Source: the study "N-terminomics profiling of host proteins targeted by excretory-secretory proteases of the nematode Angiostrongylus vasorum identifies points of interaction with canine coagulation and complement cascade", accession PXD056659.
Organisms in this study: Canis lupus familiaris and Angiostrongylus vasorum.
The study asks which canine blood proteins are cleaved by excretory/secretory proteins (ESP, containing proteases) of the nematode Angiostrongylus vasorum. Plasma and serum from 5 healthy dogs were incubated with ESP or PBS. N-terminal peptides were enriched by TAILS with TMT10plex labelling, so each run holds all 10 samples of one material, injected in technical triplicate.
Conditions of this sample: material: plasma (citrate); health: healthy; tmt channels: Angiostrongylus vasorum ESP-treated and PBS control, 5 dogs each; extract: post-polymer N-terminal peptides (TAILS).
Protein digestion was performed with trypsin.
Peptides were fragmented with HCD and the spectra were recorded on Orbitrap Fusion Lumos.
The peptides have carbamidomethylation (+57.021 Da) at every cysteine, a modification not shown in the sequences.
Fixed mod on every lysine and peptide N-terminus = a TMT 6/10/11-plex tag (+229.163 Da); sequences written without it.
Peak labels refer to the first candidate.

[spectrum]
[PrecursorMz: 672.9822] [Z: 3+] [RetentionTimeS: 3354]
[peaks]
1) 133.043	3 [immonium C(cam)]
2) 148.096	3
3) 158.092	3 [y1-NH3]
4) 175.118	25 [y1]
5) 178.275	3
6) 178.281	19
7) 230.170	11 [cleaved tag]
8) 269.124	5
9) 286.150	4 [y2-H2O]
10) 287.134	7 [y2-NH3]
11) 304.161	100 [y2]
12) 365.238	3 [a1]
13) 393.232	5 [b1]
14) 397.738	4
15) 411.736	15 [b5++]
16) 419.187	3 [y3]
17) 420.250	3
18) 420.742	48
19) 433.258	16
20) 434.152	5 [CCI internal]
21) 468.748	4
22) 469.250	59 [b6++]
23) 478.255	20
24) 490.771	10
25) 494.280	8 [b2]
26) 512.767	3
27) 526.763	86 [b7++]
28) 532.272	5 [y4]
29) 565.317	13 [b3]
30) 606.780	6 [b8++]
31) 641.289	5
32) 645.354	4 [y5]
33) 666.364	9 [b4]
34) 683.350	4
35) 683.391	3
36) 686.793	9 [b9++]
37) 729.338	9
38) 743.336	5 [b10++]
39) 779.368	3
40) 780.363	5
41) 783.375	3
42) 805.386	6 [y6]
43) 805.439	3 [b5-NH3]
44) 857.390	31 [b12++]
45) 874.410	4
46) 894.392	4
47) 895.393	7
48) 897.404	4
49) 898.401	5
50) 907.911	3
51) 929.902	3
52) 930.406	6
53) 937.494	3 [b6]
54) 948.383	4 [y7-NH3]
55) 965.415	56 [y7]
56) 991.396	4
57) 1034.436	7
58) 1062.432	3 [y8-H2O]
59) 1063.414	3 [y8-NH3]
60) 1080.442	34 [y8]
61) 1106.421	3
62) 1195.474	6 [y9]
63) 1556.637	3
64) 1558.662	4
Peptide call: YTATRDN[Deamidated]CCILDER
Conf.: 99%
Elemental formula: C79[13C]4H134N23[15N]O30S2 | Calculated mass: 2015.9244 Da | Error: +0.2 ppm | Share of listed intensity explained: 70% | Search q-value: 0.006 | Measured neutral mass: 2015.925 Da | Order not shown by the fragments: none